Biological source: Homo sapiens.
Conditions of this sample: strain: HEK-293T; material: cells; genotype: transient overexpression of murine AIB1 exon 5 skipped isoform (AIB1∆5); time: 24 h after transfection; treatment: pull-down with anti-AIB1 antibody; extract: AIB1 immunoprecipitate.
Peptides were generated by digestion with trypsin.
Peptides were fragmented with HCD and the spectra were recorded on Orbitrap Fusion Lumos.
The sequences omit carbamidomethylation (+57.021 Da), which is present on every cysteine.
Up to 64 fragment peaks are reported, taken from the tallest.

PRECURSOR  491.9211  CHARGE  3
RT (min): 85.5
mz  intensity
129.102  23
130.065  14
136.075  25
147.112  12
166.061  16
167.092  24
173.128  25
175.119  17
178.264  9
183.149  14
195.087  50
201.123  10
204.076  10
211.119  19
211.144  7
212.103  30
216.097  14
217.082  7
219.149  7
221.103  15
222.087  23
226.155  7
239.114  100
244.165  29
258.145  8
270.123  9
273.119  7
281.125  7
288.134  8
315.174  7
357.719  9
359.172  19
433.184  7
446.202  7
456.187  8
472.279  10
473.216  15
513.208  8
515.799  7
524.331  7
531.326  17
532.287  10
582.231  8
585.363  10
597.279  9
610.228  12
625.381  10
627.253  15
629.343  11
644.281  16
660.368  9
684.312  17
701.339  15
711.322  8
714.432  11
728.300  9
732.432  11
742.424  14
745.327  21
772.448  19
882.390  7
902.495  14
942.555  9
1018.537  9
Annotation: y1 at 175.12, a2 at 288.13, y4 at 524.33, y5 at 625.38, y6 at 772.45, y8 at 942.56
Possible sequences:
- EWTDGLFTHVLR | 0.90
Modified residues: none
Chemical formula: C68H100N18O19
Precursor mass error: +0.2 ppm
Intensity explained: 7%
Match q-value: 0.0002
Neutral mass: 1472.741 Da
Residues whose order the peaks leave open: E1-D4, G5-L6, H9-L11